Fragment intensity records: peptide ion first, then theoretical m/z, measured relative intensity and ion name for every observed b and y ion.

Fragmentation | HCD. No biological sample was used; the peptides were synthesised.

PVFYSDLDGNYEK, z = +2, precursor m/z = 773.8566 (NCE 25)
147.113|5 (y1),197.128|75 (b2),276.155|5 (y2),
344.197|42 (b3),439.219|4 (y3),507.260|14 (b4),
553.262|2 (y4),594.292|6 (b5),602.262|1 (y10^2+),
610.283|19 (y5),675.796|9 (y11^2+),709.319|9 (b6),
725.310|17 (y6),822.403|3 (b7),838.394|13 (y7),
937.430|8 (b8),953.421|19 (y8),994.452|1 (b9),
1040.453|55 (y9),1108.495|3 (b10),1203.516|48 (y10),
1271.558|2 (b11),1350.585|100 (y11),1400.600|2 (b12),
1449.653|8 (y12)

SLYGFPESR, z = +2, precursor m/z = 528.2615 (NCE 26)
175.119|1 (y1),201.123|37 (b2),244.627|2 (y4^2+),
262.151|7 (y2),318.161|8 (y5^2+),364.187|8 (b3),
391.194|1 (y3),421.208|7 (b4),428.203|33 (y7^2+),
484.745|2 (y8^2+),488.246|83 (y4),568.277|3 (b5),
635.315|23 (y5),692.336|81 (y6),855.400|100 (y7)

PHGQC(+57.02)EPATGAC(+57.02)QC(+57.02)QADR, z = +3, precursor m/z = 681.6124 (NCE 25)
175.119|24 (y1),290.146|28 (y2),355.140|21 (b6^2+),
361.183|38 (y3),403.666|50 (b7^2+),439.185|46 (b8^2+),
469.184|68 (y7^2+),489.242|36 (y4),489.709|44 (b9^2+),
504.703|22 (y8^2+),518.219|30 (b10^2+),533.214|19 (y9^2+),
553.738|40 (b11^2+),583.737|61 (y10^2+),633.753|18 (b12^2+),
649.272|72 (y5),667.782|52 (y12^2+),697.782|21 (b13^2+),
709.272|100 (b6),777.331|63 (y6),777.798|17 (b14^2+),
877.346|76 (b16^2+),877.362|76 (b8),934.859|21 (b17^2+),
937.361|94 (y7),978.410|35 (b9),1008.399|16 (y8),
1035.431|26 (b10),1065.420|63 (y9),1106.468|33 (b11),
1166.468|19 (y10)

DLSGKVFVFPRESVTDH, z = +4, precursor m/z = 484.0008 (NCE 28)
156.077|29 (y1),229.118|13 (b2),271.104|4 (y2),
314.154|1 (y8^3+),316.150|1 (b3),363.177|2 (y9^3+),
372.151|3 (y3),373.172|1 (b4),422.201|1 (y7^2+),
445.223|1 (y11^3+),470.728|26 (y8^2+),471.220|11 (y4),
501.267|1 (b5),520.944|8 (y13^3+),521.284|7 (b14^3+),
539.951|8 (y14^3+),544.262|26 (y9^2+),554.966|1 (b15^3+),
568.962|100 (y15^3+),593.796|17 (y10^2+),600.335|3 (b6),
606.656|2 (y16^3+),667.330|31 (y11^2+),716.865|20 (y12^2+),
747.404|2 (b7),780.912|1 (y13^2+),781.422|1 (b14^2+),
846.472|2 (b8),940.448|2 (y8),1087.517|1 (y9),
1186.585|1 (y10)

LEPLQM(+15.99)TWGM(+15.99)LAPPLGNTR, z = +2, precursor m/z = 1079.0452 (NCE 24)
175.119|3 (y1),276.167|2 (y2),340.187|2 (b3),
447.231|7 (y4),657.368|4 (y6),754.421|100 (y7),
825.458|11 (y8),829.412|3 (b7),938.542|5 (y9),
957.982|64 (y17^2+),1015.492|4 (b8),1072.513|3 (b9),
1142.599|11 (y11),1328.678|5 (y12),1332.633|4 (b11),
1403.670|35 (b12),1429.726|4 (y13),1576.761|4 (y14)

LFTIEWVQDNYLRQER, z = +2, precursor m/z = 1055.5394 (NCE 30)
175.119|39 (y1),261.160|7 (b2),304.162|4 (y2),
362.207|20 (b3),432.220|14 (y3),475.292|4 (b4),
604.334|11 (b5),611.302|4 (y9^2+),753.876|73 (y11^2+),
790.413|12 (b6),818.397|4 (y12^2+),889.482|12 (b7),
925.463|14 (y14^2+),978.512|100 (y7),998.997|6 (y15^2+),
1132.567|19 (b9),1935.960|5 (b15)

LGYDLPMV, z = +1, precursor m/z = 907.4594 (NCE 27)
171.113|1 (b2),249.127|7 (y2),334.176|2 (b3),
346.180|100 (y3),449.203|43 (b4),459.264|9 (y4),
562.287|20 (b5),574.291|1 (y5),659.340|4 (b6),
790.380|4 (b7)

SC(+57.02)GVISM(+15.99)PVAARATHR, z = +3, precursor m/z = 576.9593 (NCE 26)
175.119|1 (y1),248.070|22 (b2),305.091|16 (b3),
391.723|1 (y7^2+),404.160|15 (b4),489.783|6 (y9^2+),
517.244|2 (b5),563.301|7 (y10^2+),606.817|42 (y11^2+),
663.359|76 (y12^2+),712.893|13 (y13^2+),741.404|100 (y14^2+)

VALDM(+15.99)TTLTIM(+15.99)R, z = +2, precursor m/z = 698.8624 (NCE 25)
171.113|68 (b2),175.119|16 (y1),284.197|24 (b3),
322.154|34 (y2),399.224|30 (b4),435.238|32 (y3),
499.754|17 (y8^2+),536.286|94 (y4),546.259|16 (b5),
557.268|19 (y9^2+),613.810|100 (y10^2+),647.307|9 (b6),
649.328|19 (y11^2+),649.370|47 (y5),748.355|8 (b7),
750.418|65 (y6),851.466|66 (y7),861.439|12 (b8),
962.486|4 (b9),998.501|39 (y8),1075.570|2 (b10),
1113.528|71 (y9),1222.606|2 (b11),1226.612|20 (y10),
1297.649|3 (y11)

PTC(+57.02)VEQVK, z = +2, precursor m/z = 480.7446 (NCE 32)
147.113|43 (y1),199.108|32 (b2),246.181|10 (y2),
359.138|16 (b3),374.240|11 (y3),381.694|7 (y6^2+),
432.218|18 (y7^2+),458.207|9 (b4),503.282|27 (y4),
587.249|9 (b5),602.351|32 (y5),715.308|11 (b6),
762.381|87 (y6),863.429|100 (y7)

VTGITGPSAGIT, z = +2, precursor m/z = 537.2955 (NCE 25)
120.066|80 (y1),201.123|25 (b2),233.150|15 (y2),
258.145|6 (b3),290.171|4 (y3),371.229|12 (b4),
472.277|5 (b5),529.298|4 (b6),545.293|8 (y6),
602.314|15 (y7),703.362|16 (y8),713.383|7 (b8),
784.420|12 (b9),841.441|100 (b10),954.525|43 (b11)

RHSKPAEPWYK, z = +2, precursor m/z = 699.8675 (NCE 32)
147.113|25 (y1),294.167|7 (b2),310.176|45 (y2),
381.199|9 (b3),403.717|10 (b7^2+),452.243|17 (b8^2+),
496.255|6 (y3),509.294|24 (b4),545.283|29 (b9^2+),
593.308|56 (y4),626.815|34 (b10^2+),677.384|13 (b6),
806.427|100 (b7),890.441|19 (y7),1089.559|24 (b9),
1242.627|10 (y10)